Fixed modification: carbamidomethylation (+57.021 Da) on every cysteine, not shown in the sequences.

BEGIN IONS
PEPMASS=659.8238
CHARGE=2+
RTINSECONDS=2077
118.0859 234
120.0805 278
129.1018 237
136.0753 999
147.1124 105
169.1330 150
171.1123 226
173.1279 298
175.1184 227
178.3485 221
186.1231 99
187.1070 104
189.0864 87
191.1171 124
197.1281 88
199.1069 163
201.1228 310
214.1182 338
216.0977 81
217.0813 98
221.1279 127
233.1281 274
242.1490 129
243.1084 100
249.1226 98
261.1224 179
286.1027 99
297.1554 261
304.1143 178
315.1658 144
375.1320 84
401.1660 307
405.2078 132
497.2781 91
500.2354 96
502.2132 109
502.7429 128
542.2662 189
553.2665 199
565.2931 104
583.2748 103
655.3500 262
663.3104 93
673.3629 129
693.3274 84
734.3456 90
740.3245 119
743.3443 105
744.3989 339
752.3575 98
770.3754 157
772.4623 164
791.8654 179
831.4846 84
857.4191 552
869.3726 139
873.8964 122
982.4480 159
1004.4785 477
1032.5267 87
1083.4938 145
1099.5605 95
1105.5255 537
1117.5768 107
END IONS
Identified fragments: {"175.12": "y1", "405.21": "y3", "542.27": "y4", "655.35": "y5", "770.38": "y6", "1004.48": "y8", "502.74": "y8²⁺", "1105.53": "y9", "553.27": "y9²⁺", "214.12": "b2", "315.17": "b3", "297.16": "b3-H2O", "186.12": "a2", "120.08": "immonium F"}
Interpretation: [Carbamyl]-AVTFSDLHTER
P(correct): 0.80
Other contenders: none found
Neutral mass: 1317.633 Da

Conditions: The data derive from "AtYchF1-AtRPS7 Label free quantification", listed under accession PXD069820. Sample origin: Arabidopsis thaliana. Sample conditions: material: whole seedlings; time: 11 days old. Cleavage enzyme: trypsin. Precursors were fragmented using HCD; instrument: Orbitrap Fusion Lumos.